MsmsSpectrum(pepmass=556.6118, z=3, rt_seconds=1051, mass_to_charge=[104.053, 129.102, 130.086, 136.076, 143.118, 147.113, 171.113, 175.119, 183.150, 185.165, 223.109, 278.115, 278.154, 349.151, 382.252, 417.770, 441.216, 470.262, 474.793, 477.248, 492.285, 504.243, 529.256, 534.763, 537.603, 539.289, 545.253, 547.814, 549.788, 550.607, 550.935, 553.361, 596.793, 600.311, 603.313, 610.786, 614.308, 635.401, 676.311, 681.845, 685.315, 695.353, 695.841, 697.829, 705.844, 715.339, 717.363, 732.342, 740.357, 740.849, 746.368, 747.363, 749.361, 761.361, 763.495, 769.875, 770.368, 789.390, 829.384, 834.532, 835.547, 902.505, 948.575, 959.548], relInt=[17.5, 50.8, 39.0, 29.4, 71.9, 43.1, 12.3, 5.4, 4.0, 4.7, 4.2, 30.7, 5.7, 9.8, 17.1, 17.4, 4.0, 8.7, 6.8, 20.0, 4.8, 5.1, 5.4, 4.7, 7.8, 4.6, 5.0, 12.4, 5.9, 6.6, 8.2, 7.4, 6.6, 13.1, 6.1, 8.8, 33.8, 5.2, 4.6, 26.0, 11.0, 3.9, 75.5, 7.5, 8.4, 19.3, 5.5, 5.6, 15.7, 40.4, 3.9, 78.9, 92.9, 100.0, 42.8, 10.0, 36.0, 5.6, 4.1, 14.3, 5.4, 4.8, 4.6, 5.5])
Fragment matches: 147.113 = y1 +K, 278.154 = y2 +M, 441.216 = y3 +Y, 477.248 = y7^2, 534.763 = y8^2 +D, 705.844 = y11^2 +GRE, 749.361 = y12^2 +S, 537.603 = y13^3 +I, 171.113 = b2 +GI, 600.311 = b6, 715.339 = b7 +D, 829.384 = b8 +N, 549.788 = b10^2 +IR, 614.308 = b11^2 +E, 695.841 = b12^2 +Y, 761.361 = b13^2 +M, 129.102 = y1-18, 130.086 = y1-17, 740.357 = y12-18^2, 740.849 = y12-17^2, 143.118 = a2, 550.607 = prec-18^3, 550.935 = prec-17^3, 104.053 = M immonium, 136.076 = Y immonium
Top hit: GISGREDNIREYMK
P(correct): 99%
Other possibilities: nothing close
Modifications: none
Elemental formula: C69H114N22O24S
Error: +2.3 ppm
From protein: Endoglucanase (MMP1116, Q6LY75)
Residues: 15-28
Order not fixed by the main ion series: G4-E6, I9-R10

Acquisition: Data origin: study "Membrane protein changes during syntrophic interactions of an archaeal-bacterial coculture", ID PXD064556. Organisms in this study: Nitratidesulfovibrio vulgaris str. Hildenborough and Methanococcus maripaludis S2. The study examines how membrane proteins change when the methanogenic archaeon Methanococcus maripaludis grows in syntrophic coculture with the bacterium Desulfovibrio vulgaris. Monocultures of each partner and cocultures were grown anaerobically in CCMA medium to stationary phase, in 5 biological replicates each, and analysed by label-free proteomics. Sample conditions: treatment: monoculture; material: whole cells; medium: CCMA medium, anaerobic, 37 °C; time: stationary phase. Digestion: trypsin. Instrument used: Orbitrap Exploris 480. Fragmentation used: HCD.